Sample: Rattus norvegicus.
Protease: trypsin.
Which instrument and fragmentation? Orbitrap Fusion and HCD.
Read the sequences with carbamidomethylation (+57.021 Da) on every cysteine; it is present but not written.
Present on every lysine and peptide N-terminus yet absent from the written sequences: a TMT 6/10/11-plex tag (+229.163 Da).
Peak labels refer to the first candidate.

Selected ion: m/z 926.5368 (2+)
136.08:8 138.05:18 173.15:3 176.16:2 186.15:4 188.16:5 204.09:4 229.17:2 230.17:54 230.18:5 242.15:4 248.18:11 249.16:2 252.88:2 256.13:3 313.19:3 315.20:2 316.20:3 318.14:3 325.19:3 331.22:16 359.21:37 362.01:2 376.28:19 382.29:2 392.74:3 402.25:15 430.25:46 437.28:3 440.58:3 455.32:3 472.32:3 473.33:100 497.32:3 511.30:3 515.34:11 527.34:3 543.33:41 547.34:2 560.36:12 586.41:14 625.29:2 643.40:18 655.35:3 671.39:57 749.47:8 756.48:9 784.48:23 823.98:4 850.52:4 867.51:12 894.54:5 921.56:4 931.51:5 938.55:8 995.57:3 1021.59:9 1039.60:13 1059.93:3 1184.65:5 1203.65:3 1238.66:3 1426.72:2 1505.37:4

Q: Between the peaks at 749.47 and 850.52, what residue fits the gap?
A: A residue mass of 101.05, that of threonine (T), matches the observed gap of 101.05.

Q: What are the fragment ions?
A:
376.28	y(1)
473.33	y(2)
586.41	y(3)
749.47	y(4)
850.52	y(5)
921.56	y(6)
359.21	b(1)
430.25	b(2)
543.33	b(3)
671.39	b(4)
784.48	b(5)
931.51	b(6)
455.32	y(2)-18
867.51	b(6)-64
938.55	b(7)-64
1039.60	b(8)-64
331.22	a(1)
402.25	a(2)
515.34	a(3)
643.40	a(4)
756.48	a(5)
894.54	p-64^2
242.15	internal LQ
313.19	internal ALQ
136.08	immonium Y
230.17	cleaved tag

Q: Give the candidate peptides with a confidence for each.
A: EALQLM(+15.99)ATYLPK, probability 0.99